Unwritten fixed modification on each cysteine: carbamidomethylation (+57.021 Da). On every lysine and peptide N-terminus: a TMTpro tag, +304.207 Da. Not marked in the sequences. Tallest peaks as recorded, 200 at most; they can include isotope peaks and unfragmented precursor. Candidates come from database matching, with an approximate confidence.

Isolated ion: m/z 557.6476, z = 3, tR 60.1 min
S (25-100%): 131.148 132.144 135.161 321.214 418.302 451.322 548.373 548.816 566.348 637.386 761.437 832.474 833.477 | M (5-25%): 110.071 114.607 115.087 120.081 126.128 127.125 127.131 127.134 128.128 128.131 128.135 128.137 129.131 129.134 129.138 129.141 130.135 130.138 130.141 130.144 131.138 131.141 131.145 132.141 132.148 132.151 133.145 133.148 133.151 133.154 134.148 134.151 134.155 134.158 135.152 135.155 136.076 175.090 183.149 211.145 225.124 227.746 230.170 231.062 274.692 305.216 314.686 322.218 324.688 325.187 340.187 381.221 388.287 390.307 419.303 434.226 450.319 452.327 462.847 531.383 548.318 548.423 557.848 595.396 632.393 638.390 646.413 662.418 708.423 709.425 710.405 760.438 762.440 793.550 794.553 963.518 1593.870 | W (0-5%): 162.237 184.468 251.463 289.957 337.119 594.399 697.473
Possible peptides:
  LLDDAMAADK	confident
Calculated mass: 1669.9206 Da
Precursor error: +0.2 ppm
From protein: Glyoxalase domain-containing protein 4 (GLOD4, Q9HC38)
Protein positions: 289-298
Taxon: Homo sapiens
Measured neutral mass: 1669.921 Da
Order not shown by the fragments: none
Annotated peaks: 761.44 is b4, 832.47 is b5, 451.32 is y1, 566.35 is y2, 637.39 is y3, 132.14 is reporter ion, 418.30 is b1, 135.16 is reporter ion, 131.15 is reporter ion, 833.48 is b5 13C, 133.15 is reporter ion, 135.16 is reporter ion, 134.16 is reporter ion, 133.15 is reporter ion, 134.15 is reporter ion, 531.38 is b2, 127.13 is reporter ion, 130.14 is reporter ion, 127.13 is reporter ion, 130.14 is reporter ion, 305.22 is tag ion, 708.42 is y4, 762.44 is b4 13C, 128.14 is reporter ion, 126.13 is reporter ion, 134.15 is reporter ion, 129.14 is reporter ion, 131.15 is reporter ion, 132.14 is reporter ion, 132.15 is reporter ion, 129.13 is reporter ion, 133.15 is reporter ion, 127.13 is reporter ion, 130.14 is reporter ion, 129.13 is reporter ion, 128.13 is reporter ion, 131.14 is reporter ion, 131.14 is reporter ion, 133.15 is reporter ion, 134.16 is reporter ion, 128.14 is reporter ion, 129.14 is reporter ion, 128.13 is reporter ion, 646.41 is b3, 132.15 is reporter ion, 709.43 is y4 13C, 135.15 is reporter ion, 130.14 is reporter ion, 452.33 is y1 13C, 231.06 is internal-DD, 419.30 is b1 13C, 390.31 is a1, 963.52 is b6, 638.39 is y3 13C

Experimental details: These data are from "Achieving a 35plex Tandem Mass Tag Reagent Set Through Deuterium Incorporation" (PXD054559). The analysed material came from Homo sapiens. Sample conditions: material: cells. The digesting enzyme was trypsin. Fragmented by HCD.